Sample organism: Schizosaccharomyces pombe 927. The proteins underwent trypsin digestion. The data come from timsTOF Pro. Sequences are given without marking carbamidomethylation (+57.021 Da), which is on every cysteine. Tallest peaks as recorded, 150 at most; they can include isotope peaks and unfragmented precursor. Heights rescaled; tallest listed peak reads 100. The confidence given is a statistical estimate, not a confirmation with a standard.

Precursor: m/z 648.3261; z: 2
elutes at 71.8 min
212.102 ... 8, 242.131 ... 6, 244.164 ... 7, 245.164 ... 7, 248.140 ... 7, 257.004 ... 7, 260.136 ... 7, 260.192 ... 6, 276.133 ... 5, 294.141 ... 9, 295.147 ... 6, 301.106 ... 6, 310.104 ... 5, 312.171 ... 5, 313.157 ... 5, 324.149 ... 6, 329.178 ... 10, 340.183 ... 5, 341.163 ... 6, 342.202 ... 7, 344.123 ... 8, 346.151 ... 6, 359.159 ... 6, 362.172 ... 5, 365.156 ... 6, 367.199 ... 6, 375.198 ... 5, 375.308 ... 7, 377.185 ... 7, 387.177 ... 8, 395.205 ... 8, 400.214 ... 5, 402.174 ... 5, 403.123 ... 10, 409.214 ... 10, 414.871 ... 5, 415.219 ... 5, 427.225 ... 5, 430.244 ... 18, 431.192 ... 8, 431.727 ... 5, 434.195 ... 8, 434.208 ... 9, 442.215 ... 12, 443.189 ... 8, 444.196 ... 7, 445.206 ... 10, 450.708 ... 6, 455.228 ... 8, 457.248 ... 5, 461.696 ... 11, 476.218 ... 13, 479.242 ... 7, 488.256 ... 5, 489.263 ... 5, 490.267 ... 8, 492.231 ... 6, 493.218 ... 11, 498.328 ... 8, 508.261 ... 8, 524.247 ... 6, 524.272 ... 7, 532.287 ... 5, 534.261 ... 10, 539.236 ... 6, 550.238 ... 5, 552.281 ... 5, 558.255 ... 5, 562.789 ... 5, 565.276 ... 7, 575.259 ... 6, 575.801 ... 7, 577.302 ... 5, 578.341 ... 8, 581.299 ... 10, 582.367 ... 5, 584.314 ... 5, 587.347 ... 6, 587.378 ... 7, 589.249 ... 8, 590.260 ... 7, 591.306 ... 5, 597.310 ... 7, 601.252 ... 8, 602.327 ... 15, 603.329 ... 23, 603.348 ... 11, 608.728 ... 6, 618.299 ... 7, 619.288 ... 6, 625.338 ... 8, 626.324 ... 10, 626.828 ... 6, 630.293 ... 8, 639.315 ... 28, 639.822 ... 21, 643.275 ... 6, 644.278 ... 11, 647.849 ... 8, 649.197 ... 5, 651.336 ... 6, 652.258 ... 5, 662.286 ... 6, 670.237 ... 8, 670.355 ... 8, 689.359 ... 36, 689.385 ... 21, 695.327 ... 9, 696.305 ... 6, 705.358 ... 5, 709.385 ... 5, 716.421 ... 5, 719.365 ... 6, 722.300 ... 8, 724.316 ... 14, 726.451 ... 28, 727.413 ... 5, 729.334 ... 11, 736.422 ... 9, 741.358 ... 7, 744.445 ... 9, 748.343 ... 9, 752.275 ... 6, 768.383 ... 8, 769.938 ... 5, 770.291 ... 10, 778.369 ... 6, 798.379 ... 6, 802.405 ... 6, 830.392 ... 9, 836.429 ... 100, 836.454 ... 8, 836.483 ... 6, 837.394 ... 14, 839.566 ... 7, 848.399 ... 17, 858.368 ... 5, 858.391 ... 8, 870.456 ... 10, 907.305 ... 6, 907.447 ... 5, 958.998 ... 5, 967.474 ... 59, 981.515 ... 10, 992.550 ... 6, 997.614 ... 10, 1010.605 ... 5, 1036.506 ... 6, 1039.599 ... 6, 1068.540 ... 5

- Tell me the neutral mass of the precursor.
  In daltons, 1294.638, from (m/z − 1.00728) × 2.

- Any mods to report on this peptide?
  Modifications to report: none.

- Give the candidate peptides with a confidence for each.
  1. QTVMFSATWPK (prob. 0.99)

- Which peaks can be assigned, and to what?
  836.429: y7 | 967.474: y8 | 689.359: y6 | 639.315: precursor-H2O²⁺ | 639.822: precursor-H2O²⁺ isotope | 430.244: y3 | 848.399: b8-H2O | 602.327: y5 | 442.215: b4-H2O | 329.178: b3 | 212.102: b2-H2O | 244.164: y2 | 590.260: b5-NH3 | 584.314: y5-H2O

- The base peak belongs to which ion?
  m/z 836.429: y7, the last 7 residues (FSATWPK), charge 1+.

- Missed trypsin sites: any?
  Count: 0.

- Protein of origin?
  ATP-dependent RNA helicase dbp2 (dbp2, P24782), residues 302 to 312.